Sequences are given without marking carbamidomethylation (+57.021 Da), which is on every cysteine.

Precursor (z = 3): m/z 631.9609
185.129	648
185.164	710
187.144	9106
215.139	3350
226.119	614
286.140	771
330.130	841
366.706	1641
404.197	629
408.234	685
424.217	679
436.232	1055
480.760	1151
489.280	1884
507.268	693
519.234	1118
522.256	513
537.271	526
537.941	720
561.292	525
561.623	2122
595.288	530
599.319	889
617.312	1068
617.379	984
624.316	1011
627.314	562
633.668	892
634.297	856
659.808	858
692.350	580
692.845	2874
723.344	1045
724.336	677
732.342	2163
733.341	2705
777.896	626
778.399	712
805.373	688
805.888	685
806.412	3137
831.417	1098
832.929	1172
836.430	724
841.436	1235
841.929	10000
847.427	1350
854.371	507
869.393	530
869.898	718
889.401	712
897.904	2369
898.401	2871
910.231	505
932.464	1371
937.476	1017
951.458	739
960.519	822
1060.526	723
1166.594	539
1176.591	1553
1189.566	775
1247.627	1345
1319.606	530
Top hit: VGEE[Methyl]FEEQTVDGRPCK, favoured, 75%; else VGE[Methyl]EFEEQTVDGRPCK, outside chance, 10%
From protein: Cellular retinoic acid-binding protein 2 (CRABP2, P29373)
Protein's organism: Homo sapiens
Matched peaks (top candidate): 404.197 y3 | 732.342 y6 | 831.417 y7 | 932.464 y8 | 1060.526 y9 | 1189.566 y10 | 595.288 y10(2+) | 659.808 y11(2+) | 733.341 y12(2+) | 869.393 y14(2+) | 897.904 y15(2+) | 286.140 b3 | 522.256 y9-17(2+) | 724.336 y12-18(2+) | 330.130 internal GEE[Methyl] | 869.898 y14(2+) M+1 | 898.401 y15(2+) M+1

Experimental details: The specimen is from Homo sapiens. Sample conditions: health: colorectal cancer. Protease: trypsin. Setup: Q Exactive, HCD.